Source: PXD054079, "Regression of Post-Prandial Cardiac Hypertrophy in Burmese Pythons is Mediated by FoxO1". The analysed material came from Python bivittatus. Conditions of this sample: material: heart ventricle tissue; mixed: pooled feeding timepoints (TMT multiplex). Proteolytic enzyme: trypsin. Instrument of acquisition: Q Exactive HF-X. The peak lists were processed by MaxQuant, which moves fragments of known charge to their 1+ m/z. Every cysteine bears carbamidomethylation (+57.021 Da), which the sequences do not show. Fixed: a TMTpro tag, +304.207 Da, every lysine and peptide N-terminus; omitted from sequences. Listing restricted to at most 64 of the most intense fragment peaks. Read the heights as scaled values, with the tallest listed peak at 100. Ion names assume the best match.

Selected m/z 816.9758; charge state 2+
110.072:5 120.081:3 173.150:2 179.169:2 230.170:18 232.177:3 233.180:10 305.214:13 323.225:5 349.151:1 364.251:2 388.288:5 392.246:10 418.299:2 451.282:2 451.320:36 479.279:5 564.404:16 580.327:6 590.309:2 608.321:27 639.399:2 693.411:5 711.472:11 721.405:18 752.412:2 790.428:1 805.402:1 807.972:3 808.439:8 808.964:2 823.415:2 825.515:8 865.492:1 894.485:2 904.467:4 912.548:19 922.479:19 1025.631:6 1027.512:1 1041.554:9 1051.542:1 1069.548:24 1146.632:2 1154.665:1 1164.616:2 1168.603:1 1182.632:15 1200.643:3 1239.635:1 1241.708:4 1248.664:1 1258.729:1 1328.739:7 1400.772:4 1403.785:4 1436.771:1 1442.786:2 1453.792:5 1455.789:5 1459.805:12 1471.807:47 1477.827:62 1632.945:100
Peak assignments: 451.320 -> y1 +K, 564.404 -> y2 +L, 711.472 -> y3 +F, 825.515 -> y4 +N, 912.548 -> y5 +S, 1025.631 -> y6 +I, 1154.665 -> y7 +E, 1241.708 -> y8 +S, 392.246 -> b1 +S, 479.279 -> b2 +S, 608.321 -> b3 +E, 721.405 -> b4 +I, 808.439 -> b5 +S, 922.479 -> b6 +N, 1069.548 -> b7 +F, 1182.632 -> b8 +L, 590.309 -> b3-H2O, 790.428 -> b5-H2O, 904.467 -> b6-H2O, 1051.542 -> b7-H2O, 1164.616 -> b8-H2O, 364.251 -> a1, 451.282 -> a2, 580.327 -> a3, 693.411 -> a4, 894.485 -> a6, 1041.554 -> a7, 807.972 -> p-H2O 2+, 1632.945 -> p, 349.151 -> internal SNF, 120.081 -> imm. F, 305.214 -> intact tag
Assignment: SSEISNFLK
Probability: 99%
PTMs: only the fixed ones | Matched intensity: 64% | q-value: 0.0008 | Peptide ends: one end was not made by the enzyme